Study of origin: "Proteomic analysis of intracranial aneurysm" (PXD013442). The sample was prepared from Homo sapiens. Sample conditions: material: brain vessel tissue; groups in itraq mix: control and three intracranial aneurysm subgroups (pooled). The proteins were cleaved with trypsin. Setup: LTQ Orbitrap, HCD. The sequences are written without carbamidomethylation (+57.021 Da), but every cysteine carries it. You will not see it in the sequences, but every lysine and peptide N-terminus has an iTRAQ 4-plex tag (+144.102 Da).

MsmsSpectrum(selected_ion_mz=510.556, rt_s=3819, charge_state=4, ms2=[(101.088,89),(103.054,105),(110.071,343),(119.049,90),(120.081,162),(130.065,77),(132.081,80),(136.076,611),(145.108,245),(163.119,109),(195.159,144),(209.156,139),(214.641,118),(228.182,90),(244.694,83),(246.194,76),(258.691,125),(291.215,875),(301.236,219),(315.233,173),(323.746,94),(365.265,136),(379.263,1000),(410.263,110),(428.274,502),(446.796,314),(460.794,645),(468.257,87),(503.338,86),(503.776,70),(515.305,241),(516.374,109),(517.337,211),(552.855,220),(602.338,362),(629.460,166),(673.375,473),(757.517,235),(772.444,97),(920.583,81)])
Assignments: {"110.07": "H immonium", "136.08": "Y immonium", "145.11": "whole tag", "209.16": "b1++", "214.64": "y2++", "258.69": "b2++", "291.22": "y1+", "315.23": "b3++", "379.26": "b4++", "410.26": "y2-H2O+", "428.27": "y2+", "460.79": "b5++", "468.26": "y7++", "503.78": "y8++", "515.31": "y3+", "516.37": "b2+", "517.34": "b6++", "552.86": "b7++", "602.34": "y4+", "629.46": "b3+", "673.38": "y5+", "757.52": "b4+", "772.44": "y6+", "920.58": "b5+"}
Call: KVIQYLAYVASSHK
P(correct): 0.99
Mods: only the fixed ones | Elemental formula: C87[13C]9H155N22[15N]3O23 | Monoisotopic mass: 2038.1941 Da | Backbone bonds with an ion: 13 of 13 | Protein: Myosin-9 (MYH9, P35579) | Measured neutral mass: 2038.195 Da